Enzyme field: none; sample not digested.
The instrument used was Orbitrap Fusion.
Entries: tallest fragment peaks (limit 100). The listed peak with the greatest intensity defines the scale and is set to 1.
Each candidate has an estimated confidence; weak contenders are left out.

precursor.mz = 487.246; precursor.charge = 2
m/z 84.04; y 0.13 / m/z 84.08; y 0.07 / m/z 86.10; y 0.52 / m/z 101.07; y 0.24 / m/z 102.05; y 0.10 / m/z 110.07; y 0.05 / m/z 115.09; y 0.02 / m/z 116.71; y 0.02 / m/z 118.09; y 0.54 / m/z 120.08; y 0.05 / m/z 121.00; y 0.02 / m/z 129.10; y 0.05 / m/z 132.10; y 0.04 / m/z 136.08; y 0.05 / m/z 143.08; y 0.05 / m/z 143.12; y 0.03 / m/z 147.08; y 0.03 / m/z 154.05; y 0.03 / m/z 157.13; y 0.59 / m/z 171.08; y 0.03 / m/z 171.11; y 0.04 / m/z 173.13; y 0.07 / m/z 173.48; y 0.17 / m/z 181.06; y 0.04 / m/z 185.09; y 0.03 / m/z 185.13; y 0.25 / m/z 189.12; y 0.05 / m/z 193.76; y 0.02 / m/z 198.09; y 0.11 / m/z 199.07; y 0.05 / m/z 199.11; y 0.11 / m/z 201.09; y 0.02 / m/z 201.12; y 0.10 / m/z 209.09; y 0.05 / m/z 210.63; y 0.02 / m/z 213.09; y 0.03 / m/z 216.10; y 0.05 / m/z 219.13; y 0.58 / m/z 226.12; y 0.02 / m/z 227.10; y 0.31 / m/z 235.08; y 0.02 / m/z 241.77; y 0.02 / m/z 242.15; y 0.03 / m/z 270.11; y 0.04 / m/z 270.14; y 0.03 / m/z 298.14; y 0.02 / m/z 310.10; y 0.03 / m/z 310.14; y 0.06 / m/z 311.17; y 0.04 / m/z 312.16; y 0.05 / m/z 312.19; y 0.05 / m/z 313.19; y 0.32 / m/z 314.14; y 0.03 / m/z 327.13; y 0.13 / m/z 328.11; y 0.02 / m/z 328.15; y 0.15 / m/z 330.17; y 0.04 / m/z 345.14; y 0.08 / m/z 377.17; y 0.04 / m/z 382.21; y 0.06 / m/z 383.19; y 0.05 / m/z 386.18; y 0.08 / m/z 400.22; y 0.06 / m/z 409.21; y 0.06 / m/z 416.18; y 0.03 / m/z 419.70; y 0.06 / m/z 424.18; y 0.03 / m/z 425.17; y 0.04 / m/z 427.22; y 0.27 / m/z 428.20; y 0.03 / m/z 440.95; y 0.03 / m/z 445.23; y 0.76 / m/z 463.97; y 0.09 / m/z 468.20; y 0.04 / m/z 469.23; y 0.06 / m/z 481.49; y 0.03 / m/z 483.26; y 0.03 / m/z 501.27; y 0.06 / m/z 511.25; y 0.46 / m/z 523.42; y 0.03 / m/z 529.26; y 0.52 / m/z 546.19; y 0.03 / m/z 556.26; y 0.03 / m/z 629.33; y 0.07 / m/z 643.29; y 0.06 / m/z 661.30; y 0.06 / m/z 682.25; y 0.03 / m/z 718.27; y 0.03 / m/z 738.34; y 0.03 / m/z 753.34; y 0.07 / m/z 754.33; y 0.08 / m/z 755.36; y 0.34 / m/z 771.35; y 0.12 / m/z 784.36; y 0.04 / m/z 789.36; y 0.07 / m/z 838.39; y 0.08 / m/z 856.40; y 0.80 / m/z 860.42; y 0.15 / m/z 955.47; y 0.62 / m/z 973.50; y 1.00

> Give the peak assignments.
y1 = 118.09 | y2 = 219.13 | y4 = 445.23 | y6 = 661.30 | y7 = 789.36 | b2 = 185.13 | b3 = 313.19 | b4 = 400.22 | b5 = 529.26 | b7 = 755.36 | b8 = 856.40 | y2-H2O = 201.12 | y3-H2O = 330.17 | y4-H2O = 427.22 | y5-H2O = 556.26 | y6-H2O = 643.29 | y7-H2O = 771.35 | b4-H2O = 382.21 | b4-NH3 = 383.19 | b5-H2O = 511.25 | b7-NH3 = 738.34 | b8-H2O = 838.39 | a2 = 157.13 | a5 = 501.27 | int QS-H2O = 198.09 | int EP-CO = 199.11 | int EP-H2O = 209.09 | int QS = 216.10 | int EP = 227.10 | int IQ = 242.15 | int PET-H2O = 310.14 | int SEP = 314.14 | int QSE-H2O = 327.13 | int PET = 328.15 | int QSE = 345.14 | immonium E-H2O = 84.04 | immonium L/I = 86.10 | immonium Q = 101.07 | immonium E = 102.05

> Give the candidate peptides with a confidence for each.
#1 AIQSEPETV: high

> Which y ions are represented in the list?
y1, y2, y4, y6 and y7.

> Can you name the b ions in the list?
b2, b3, b4, b5, b7 and b8.

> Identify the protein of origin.
Zinc finger SWIM domain-containing protein 6 (ZSWIM6, Q9HCJ5), residues 237 to 245.